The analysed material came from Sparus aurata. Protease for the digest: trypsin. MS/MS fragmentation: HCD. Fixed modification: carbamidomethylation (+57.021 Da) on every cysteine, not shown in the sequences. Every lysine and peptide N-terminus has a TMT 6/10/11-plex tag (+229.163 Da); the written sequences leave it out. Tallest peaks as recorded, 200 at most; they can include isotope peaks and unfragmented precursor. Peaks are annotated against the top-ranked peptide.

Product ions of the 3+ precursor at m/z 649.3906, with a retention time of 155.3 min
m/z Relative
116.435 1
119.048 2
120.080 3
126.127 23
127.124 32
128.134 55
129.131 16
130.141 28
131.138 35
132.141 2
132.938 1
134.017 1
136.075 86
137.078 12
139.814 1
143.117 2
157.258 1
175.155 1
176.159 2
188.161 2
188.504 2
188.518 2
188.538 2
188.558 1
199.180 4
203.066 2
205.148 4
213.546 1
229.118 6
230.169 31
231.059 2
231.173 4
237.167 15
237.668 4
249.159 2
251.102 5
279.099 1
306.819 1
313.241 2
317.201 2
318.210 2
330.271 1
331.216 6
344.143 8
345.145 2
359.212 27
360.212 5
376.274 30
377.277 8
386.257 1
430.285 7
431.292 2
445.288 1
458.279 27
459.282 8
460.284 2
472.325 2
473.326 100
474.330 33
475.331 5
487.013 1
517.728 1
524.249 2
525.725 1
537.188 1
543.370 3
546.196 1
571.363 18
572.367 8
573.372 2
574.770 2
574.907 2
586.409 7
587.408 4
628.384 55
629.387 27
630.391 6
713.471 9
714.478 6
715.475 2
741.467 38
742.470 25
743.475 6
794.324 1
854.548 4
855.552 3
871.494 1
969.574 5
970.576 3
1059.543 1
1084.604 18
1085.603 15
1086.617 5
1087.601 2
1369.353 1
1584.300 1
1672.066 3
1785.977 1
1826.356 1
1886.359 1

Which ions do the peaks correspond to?
| m/z | ion |
|---|---|
| 376.274 | y1 +K |
| 473.326 | y2 +P |
| 237.167 | y2^2 |
| 586.409 | y3 +I |
| 359.212 | b1 +E |
| 458.279 | b2 +V |
| 571.363 | b3 +L |
| 628.384 | b4 +G |
| 741.467 | b5 +L |
| 854.548 | b6 +L |
| 969.574 | b7 +D |
| 1084.604 | b8 +D |
| 331.216 | a1 |
| 430.285 | a2 |
| 543.370 | a3 |
| 713.471 | a5 |
| 203.066 | int. DD-CO |
| 229.118 | int. LD |
| 231.059 | int. DD |
| 251.102 | int. DY-CO |
| 279.099 | int. DY |
| 344.143 | int. LDD |
| 136.075 | immonium Y |
| 230.169 | intact tag |
| 126.127 | reporter |
| 127.124 | reporter |
| 128.134 | reporter |
| 129.131 | reporter |
| 130.141 | reporter |
| 131.138 | reporter |
| 132.141 | reporter M+1 |
| 137.078 | immonium Y M+1 |
| 231.173 | intact tag M+1 |
| 237.668 | y2^2 M+1 |
| 345.145 | int. LDD M+1 |
| 360.212 | b1 M+1 |
| 377.277 | y1 M+1 |
| 431.292 | a2 M+1 |
| 459.282 | b2 M+1 |
| 460.284 | b2 M+2 |
| 474.330 | y2 M+1 |
| 475.331 | y2 M+2 |
| 572.367 | b3 M+1 |
| 573.372 | b3 M+2 |
| 587.408 | y3 M+1 |
| 629.387 | b4 M+1 |
| 630.391 | b4 M+2 |
| 714.478 | a5 M+1 |
| 715.475 | a5 M+2 |
| 742.470 | b5 M+1 |
| 743.475 | b5 M+2 |
| 855.552 | b6 M+1 |
| 970.576 | b7 M+1 |
| 1085.603 | b8 M+1 |
| 1086.617 | b8 M+2 |

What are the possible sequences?
- EVLGLLDDYLIPK | 99%

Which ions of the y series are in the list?
y1, y2 and y3.

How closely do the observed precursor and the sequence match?
Error -2.2 ppm vs. calculated m/z 649.3920.